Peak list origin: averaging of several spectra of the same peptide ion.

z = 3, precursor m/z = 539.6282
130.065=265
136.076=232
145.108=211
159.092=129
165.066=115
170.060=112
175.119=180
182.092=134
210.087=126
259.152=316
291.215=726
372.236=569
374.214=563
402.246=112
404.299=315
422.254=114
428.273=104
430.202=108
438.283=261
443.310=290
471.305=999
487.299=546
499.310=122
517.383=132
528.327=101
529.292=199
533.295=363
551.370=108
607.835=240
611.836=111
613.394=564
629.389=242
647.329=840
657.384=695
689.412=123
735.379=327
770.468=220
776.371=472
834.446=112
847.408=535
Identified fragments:
- 175.119: y1
- 374.214: y3
- 487.299: y4
- 647.329: y5
- 776.371: y6
- 847.408: y7
- 259.152: b1
- 372.236: b2
- 471.305: b3
- 657.384: b4
- 770.468: b5
- 443.310: a3
- 629.389: a4
- 159.092: W immonium
- 145.108: tag ion
Peptide call: [iTRAQ4plex]-NIVWIAEC[Carbamidomethyl]IAQR
Certainty: secure, 99%
Other contenders: none in contention
Monoisotopic mass: 1615.8626 Da; Share of listed intensity explained: 57%; Stretches of unproven order: A10-Q11

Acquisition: This sample is of Plasmodium falciparum origin. The peptide ions were fragmented by HCD.